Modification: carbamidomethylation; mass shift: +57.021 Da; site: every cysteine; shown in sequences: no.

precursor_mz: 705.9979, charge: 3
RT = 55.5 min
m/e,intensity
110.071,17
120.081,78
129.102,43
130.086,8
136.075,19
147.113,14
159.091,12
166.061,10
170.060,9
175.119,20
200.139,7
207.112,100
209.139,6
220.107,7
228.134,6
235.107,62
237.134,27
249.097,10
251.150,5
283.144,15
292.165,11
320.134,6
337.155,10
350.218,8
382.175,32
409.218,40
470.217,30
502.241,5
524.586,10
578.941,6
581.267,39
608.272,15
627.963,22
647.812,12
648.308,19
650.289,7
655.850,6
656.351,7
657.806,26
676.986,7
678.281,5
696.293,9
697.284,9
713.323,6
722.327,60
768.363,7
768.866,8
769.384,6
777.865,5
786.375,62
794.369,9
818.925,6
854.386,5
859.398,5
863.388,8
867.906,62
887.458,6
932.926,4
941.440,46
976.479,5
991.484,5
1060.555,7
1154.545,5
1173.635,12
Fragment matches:
- 120.081: Imm-F
- 136.075: Imm-Y
- 175.119: y1
- 207.112: a2
- 235.107: b2
- 292.165: YK internal
- 382.175: b3
- 409.218: y3
- 470.217: y8²⁺
- 578.941: y14³⁺
- 581.267: y5
- 608.272: y10²⁺
- 627.963: y15³⁺
- 657.806: y11²⁺
- 676.986: y16³⁺
- 678.281: y6-H2O
- 696.293: y6
- 713.323: y12-H2O²⁺
- 722.327: y12²⁺
- 768.363: b12²⁺
- 768.866: b12²⁺ isotope
- 777.865: y13-NH3²⁺
- 786.375: y13²⁺
- 854.386: b14²⁺
- 859.398: y14-NH3²⁺
- 867.906: y14²⁺
- 932.926: y15-NH3²⁺
- 941.440: y15²⁺
Rank 1: SFFYKEVFESRN[Deamidated]GDYAR
Match probability: 99%
PTMs: deamidation on N12
Intensity explained: 69%
Backbone bonds with an ion: 12 of 16
Species: Homo sapiens
Order not fixed by the main ion series: F8-E9, S10-R11, G13-D14, Y15-A16

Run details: The biological source of the sample is Homo sapiens. Sample details: material: ejaculated spermatozoa. The proteins were cleaved with trypsin. The spectra were recorded with HCD fragmentation.